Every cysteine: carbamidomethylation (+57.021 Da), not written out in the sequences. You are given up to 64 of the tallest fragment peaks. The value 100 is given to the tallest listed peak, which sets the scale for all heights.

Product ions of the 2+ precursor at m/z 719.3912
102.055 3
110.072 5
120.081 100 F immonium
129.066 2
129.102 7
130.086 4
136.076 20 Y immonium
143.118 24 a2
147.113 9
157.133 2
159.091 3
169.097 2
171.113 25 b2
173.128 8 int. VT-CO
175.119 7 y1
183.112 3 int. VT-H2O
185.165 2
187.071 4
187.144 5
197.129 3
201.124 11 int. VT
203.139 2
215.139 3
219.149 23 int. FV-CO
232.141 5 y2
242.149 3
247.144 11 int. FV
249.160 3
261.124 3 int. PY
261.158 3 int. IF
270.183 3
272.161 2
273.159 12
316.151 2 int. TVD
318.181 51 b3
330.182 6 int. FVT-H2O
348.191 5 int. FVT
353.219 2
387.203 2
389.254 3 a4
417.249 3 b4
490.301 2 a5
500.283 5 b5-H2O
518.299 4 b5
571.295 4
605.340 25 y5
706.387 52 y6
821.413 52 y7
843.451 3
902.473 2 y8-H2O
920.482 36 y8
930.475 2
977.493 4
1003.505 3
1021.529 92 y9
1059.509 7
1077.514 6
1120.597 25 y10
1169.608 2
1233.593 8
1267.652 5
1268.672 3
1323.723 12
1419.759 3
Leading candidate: GIFVTVDTPYLGR - high, 99%
Mass error: +1.0 ppm; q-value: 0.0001; Organism: Danio rerio

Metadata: The analysed material came from Danio rerio. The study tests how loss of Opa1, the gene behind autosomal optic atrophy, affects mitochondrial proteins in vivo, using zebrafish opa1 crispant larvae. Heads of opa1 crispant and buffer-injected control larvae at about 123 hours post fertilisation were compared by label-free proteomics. Experimental condition: material: larval heads. Enzyme used for proteolysis: trypsin. The instrument in this experiment was Q Exactive. Processing: isotope clusters collapsed and converted to charge 1; other peaks left as measured.